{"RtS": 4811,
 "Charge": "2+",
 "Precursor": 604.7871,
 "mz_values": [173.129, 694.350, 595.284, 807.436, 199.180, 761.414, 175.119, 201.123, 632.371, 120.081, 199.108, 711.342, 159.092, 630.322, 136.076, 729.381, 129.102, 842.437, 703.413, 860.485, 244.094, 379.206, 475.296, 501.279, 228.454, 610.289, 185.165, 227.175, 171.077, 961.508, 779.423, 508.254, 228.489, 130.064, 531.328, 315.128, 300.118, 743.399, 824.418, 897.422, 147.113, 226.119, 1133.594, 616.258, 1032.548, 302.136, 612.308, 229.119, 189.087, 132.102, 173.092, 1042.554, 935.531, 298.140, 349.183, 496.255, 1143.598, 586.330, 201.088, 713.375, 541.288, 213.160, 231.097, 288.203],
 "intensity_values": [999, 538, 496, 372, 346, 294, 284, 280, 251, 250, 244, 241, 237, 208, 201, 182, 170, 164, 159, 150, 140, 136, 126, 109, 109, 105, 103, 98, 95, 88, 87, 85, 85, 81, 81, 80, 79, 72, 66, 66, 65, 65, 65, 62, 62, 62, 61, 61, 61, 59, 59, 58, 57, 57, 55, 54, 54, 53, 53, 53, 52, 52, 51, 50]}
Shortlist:
1. [Gln->pyro-Glu]-QSIWTNFSSR 90%
Theoretical neutral mass: 1207.5622 Da | Precursor mass error: -2.1 ppm | Matched intensity: 15% | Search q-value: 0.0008 | Protein's organism: Homo sapiens | Neutral mass: 1207.560 Da
Fragment annotation:
175.119,y1
349.183,y3
496.255,y4
610.289,y5
711.342,y6
897.422,y7
171.077,a2
120.081,imm. F
159.092,imm. W

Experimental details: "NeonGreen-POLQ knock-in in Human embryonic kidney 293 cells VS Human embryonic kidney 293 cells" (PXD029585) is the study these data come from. Species of origin: Homo sapiens. The sample: strain: HEK-293T; material: nuclear extract; extract: mNeonGreen-Trap immunoprecipitation. Proteins were digested with trypsin. The spectra come from Orbitrap Exploris 480, and fragmentation was by HCD.